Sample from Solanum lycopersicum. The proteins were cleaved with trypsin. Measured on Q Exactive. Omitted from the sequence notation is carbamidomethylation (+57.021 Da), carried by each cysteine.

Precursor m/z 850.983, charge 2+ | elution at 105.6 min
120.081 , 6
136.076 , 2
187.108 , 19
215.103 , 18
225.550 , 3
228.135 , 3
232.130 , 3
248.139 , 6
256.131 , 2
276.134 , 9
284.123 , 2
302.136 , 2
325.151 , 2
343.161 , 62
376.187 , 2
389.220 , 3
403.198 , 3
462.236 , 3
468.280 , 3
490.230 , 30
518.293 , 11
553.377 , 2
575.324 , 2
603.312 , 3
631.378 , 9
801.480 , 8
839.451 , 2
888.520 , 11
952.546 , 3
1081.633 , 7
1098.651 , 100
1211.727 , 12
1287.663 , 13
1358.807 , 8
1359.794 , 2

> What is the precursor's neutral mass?
Taking the proton mass 1.00728 off the m/z and then multiplying by 2 gives 1699.951 Da.

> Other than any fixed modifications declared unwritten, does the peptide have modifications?
None to report.

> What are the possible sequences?
1. DVQFLPISGLLGSNLK (firm, 99%)

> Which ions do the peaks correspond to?
120.081 is imm(F), 187.108 is a2, 215.103 is b2, 228.135 is internal-VQ, 248.139 is internal-QF-CO, 276.134 is internal-QF, 325.151 is b3-H2O, 343.161 is b3, 389.220 is internal-QFL, 462.236 is a4, 468.280 is internal-PISGL, 490.230 is b4, 518.293 is y5, 603.312 is b5, 631.378 is y6, 801.480 is y8, 888.520 is y9, 1081.633 is y11-NH3, 1098.651 is y11, 1211.727 is y12, 1358.807 is y13

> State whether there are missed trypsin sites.
No site was missed.